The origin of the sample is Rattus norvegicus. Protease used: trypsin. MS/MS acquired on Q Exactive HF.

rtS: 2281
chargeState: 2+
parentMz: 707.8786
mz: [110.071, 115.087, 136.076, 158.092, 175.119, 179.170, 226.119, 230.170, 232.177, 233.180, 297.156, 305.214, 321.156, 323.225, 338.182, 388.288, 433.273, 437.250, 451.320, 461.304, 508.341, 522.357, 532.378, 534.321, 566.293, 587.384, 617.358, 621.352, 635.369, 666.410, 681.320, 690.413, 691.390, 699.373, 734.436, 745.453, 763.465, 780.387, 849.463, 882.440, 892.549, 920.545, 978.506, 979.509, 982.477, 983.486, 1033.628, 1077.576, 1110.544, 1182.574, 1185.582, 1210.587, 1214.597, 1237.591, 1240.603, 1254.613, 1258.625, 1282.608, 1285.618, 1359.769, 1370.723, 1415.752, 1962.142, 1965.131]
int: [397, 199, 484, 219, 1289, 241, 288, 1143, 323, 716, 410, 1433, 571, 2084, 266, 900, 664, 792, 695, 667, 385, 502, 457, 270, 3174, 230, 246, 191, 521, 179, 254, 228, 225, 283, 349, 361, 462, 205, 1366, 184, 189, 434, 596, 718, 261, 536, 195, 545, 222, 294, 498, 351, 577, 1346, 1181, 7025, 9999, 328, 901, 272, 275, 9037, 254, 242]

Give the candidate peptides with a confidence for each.
#1 [TMTpro]-QTTVN[Deamidated]EVYR (prob. 99%)

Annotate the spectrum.
* 175.12 = y1
* 338.18 = y2
* 437.25 = y3
* 566.29 = y4
* 681.32 = y5
* 780.39 = y6
* 982.48 = y8
* 433.27 = b1
* 534.32 = b2
* 635.37 = b3
* 734.44 = b4
* 849.46 = b5
* 978.51 = b6
* 1077.58 = b7
* 158.09 = y1-NH3
* 321.16 = y2-NH3
* 617.36 = b3-H2O
* 136.08 = Imm-Y
* 305.21 = whole tag
* 979.51 = b6 M+1

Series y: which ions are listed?
y1, y2, y3, y4, y5, y6 and y8.

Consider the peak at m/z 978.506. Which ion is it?
m/z 978.506 is due to b6, that is, the first 6 residues (QTTVNE), charge 1+.

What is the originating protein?
Piccolo (presynaptic cytomatrix protein) (Pclo, F1M7V4), residues 2701 to 2709.

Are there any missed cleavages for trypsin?
None present.